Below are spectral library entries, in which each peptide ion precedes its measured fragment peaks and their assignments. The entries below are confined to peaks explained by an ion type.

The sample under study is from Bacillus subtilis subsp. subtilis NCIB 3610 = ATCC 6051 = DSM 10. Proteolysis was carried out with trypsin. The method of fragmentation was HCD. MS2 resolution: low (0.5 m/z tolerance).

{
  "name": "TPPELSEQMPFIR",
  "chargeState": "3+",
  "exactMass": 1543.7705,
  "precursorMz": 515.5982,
  "peak_mz": [266.77,368.79,425.10,435.19,498.10,532.23,533.21,538.14,607.19,663.25,664.26,754.28,755.31,791.34,882.26,883.38],
  "h": [37.4,8.6,6.7,12.9,9.9,100.0,24.5,12.1,8.8,16.6,3.7,17.5,4.9,5.6,15.3,6.7],
  "ann": ["y4++","b7-H2O++","b4+","y3+","b9-H2O++","y4+","y4+ isotope","b5+","b6-H2O+","y5+","y5+ isotope","b7+","b7+ isotope","y6+","b8+","b8+ isotope"]
}
Probability: 99%

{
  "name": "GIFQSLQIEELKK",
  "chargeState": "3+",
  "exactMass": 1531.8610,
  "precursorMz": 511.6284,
  "peak_mz": [259.11,275.23,388.25,455.09,517.20,544.30,608.78,646.28,682.35,759.37,887.47,1000.60,1087.62,1088.60],
  "h": [21.7,12.6,10.6,17.9,15.6,21.2,23.8,24.5,100.0,27.3,12.2,9.9,40.1,29.4],
  "ann": ["y4++","y2+","y3+","y11+++","y4+","y9++","y10++","y5+ or b6+","y11++","y6+","y7+ or b8+","y8+","y9+","y9+ isotope"]
}
Probability: 99%

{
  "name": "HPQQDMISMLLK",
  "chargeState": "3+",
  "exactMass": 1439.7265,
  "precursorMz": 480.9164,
  "peak_mz": [217.11,235.19,260.19,373.26,469.22,491.11,588.19,591.28,606.13,607.18,704.39,705.40],
  "h": [21.1,60.4,42.0,30.6,23.8,16.4,52.2,100.0,78.5,32.5,48.1,19.4],
  "ann": ["b2-H2O+","b2+","y2+","y3+","b8++","b4+","b5-H2O+","y5+","b5+","b5+ isotope","y6+","y6+ isotope"]
}
Probability: 99%

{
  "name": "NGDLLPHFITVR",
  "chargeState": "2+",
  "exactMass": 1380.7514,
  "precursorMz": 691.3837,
  "peak_mz": [257.19,270.06,274.21,287.15,372.17,375.27,382.17,383.15,387.09,400.25,435.37,488.28,496.26,513.24,635.34,636.43,682.46,852.47,869.46,870.51,982.55,983.60,1095.62],
  "h": [3.3,3.1,7.3,30.3,4.1,2.4,3.4,6.5,20.2,21.8,15.7,4.3,3.2,3.0,9.4,2.1,100.0,2.1,68.4,16.1,7.0,3.1,2.6],
  "ann": ["y2-NH3+","b3-NH3+","y2+","b3+","a4+","y3+","b4-H2O+","b4-NH3+","y6++","b4+","y7++","y4+","b5-NH3+","b5+","y5+","y5+ isotope","parent-H2O++","y7-NH3+","y7+","y7+ isotope","y8+","y8+ isotope","y9+"]
}
Probability: 99%

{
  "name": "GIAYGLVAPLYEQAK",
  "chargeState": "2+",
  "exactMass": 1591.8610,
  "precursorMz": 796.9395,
  "peak_mz": [218.23,242.18,328.17,329.18,346.20,377.16,405.18,434.23,445.19,457.17,462.16,463.12,475.23,547.21,575.21,638.30,639.33,656.27,674.23,751.31,831.39,848.43,849.48,901.39,919.43,920.47,1018.50,1019.61,1118.61,1131.53,1132.66,1188.62,1189.63],
  "h": [4.0,43.0,6.9,8.0,18.6,17.4,17.8,15.2,10.3,6.0,15.6,3.7,18.4,17.8,11.3,17.6,3.5,3.8,9.3,4.3,3.8,100.0,18.5,3.4,85.3,25.0,53.9,15.7,4.5,12.2,5.0,39.8,20.0],
  "ann": ["y2+","b3+","y3-H2O+","y3-NH3+","y3+","a4+","b4+","a5+","b5-NH3+","y4-H2O+","b5+","b5+ isotope","y4+","a6+","b6+","y5+","y5+ isotope","b7-H2O+","b7+","y6+","y7-NH3+","y7+","y7+ isotope","y8-H2O+","y8+","y8+ isotope","y9+","y9+ isotope","b11+","y10+","y10+ isotope","y11+","y11+ isotope"]
}
Probability: 99%